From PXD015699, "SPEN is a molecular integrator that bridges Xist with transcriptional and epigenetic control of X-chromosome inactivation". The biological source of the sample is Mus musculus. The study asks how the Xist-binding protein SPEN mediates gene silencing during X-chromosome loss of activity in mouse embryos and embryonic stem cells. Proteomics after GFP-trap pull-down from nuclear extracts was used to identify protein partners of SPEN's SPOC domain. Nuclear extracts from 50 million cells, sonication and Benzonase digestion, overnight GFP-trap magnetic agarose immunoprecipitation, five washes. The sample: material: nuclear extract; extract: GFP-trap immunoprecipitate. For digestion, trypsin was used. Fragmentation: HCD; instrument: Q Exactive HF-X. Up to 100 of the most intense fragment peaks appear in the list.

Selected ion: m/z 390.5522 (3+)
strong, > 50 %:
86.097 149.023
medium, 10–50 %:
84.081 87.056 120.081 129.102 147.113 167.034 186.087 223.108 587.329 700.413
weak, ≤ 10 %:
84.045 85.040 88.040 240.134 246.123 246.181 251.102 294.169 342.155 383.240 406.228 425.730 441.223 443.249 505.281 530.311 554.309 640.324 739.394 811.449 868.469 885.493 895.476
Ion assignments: y1+ (147.113), y2+ (246.181), y3+ (383.240), y4+ (530.311), y5+ (587.329), y5++ (294.169), y6+ (700.413), y8+ (885.493), y8++ (443.249), y1-H2O+ (129.102), y7-NH3+ (811.449), y7-NH3++ (406.228), y8-NH3+ (868.469), a1+ (87.056), GQ internal (186.087), GFH internal (342.155), GFHV internal (441.223), Q-NH3 immonium (84.045), K-NH3 immonium (84.081), L/I immonium (86.097), F immonium (120.081)
Top hit: NGLGQLGFHVK
How sure: confident, 99%
Calculated monoisotopic mass: 1168.6353 Da
Precursor error: -0.4 ppm
Intensity explained: 60%
Protein: Signal-induced proliferation-associated 1-like protein 3 (Sipa1l3, G3X9J0)
Position in protein: 966-976
Taxon: Mus musculus
Observed mass: 1168.635 Da
Order taken from the database: N1-L3, G4-Q5